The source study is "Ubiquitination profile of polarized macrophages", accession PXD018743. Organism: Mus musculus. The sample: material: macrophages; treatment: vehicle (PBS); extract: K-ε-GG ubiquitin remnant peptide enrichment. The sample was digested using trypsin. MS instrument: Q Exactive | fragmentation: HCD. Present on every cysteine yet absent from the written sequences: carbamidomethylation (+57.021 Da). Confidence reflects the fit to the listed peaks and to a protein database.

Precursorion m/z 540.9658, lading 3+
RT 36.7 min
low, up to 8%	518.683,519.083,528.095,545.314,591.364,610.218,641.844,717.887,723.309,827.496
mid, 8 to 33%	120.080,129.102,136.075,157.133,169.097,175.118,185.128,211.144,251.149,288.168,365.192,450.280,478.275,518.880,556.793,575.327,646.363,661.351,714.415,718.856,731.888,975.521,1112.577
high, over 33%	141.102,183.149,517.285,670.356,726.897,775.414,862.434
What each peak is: [(141.102, "a2"), (169.097, "b2"), (175.118, "y1"), (183.149, "internal PL-CO"), (211.144, "internal PL"), (251.149, "internal IH"), (365.192, "internal GGIH"), (517.285, "y13^3+"), (545.314, "y3"), (556.793, "y8^2+"), (575.327, "internal PLGGIH"), (641.844, "y10^2+"), (646.363, "b7"), (661.351, "y11-H2O^2+"), (670.356, "y11^2+"), (717.887, "y12-H2O^2+"), (726.897, "y12^2+"), (862.434, "y6"), (975.521, "b10"), (1112.577, "y8")]
Sequences that fit: {"APLGGIHISETK(gg)QR": 0.99}
Modified residues: a diglycine remnant of ubiquitin on K12; Theoretical neutral mass: 1619.8744 Da; Explained intensity: 69%; Bond coverage: 10 of 13; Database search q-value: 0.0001; Protein: Disco-interacting protein 2 homolog A (Dip2a, Q8BWT5); Protein positions: 855-868; Organism: Mus musculus; Neutral mass: 1619.876 Da